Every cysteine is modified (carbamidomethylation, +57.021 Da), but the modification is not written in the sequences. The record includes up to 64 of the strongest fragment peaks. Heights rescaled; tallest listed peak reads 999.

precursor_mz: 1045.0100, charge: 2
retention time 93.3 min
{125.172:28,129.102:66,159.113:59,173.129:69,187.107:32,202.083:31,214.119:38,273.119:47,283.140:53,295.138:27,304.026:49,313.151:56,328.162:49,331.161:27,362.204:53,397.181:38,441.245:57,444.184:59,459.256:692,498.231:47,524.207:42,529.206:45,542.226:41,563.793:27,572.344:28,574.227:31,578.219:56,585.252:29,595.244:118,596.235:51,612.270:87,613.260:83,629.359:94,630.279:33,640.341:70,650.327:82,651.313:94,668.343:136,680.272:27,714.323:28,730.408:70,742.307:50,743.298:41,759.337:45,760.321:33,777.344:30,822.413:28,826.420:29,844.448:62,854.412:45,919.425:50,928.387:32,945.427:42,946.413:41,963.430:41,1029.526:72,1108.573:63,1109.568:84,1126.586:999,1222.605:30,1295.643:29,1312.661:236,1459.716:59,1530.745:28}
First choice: SVGNSNAFWPGQNTGLPGGTK [0.95]
Mods: none
Error: +1.4 ppm
Cleavages seen: 12 of 20
Residues the ladder does not order: S1-V2, G3-N6, G11-Q12, G18-K21
Annotation: 362.204 (y4), 459.256 (y5), 572.344 (y6), 629.359 (y7), 730.408 (y8), 844.448 (y9), 1029.526 (y11), 1126.586 (y12), 563.793 (y12++), 1312.661 (y13), 1459.716 (y14), 1530.745 (y15), 187.107 (b2), 630.279 (b7), 777.344 (b8), 963.430 (b9), 129.102 (y1-H2O), 441.245 (y5-H2O), 1108.573 (y12-H2O), 1109.568 (y12-NH3), 1295.643 (y13-NH3), 542.226 (b6-NH3), 612.270 (b7-H2O), 613.260 (b7-NH3), 759.337 (b8-H2O), 760.321 (b8-NH3), 945.427 (b9-H2O), 946.413 (b9-NH3), 159.113 (a2), 202.083 (int. NS), 273.119 (int. SNA), 283.140 (int. PGQ), 313.151 (int. PGGT), 397.181 (int. PGQN), 498.231 (int. PGQNT)

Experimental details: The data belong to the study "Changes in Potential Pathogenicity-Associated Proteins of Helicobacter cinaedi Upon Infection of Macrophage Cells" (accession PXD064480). The sample was obtained from Helicobacter cinaedi CCUG 18818 = ATCC BAA-847. The sample: strain: ATCC BAA-847. Digestion protease: trypsin. MS used: Q Exactive HF.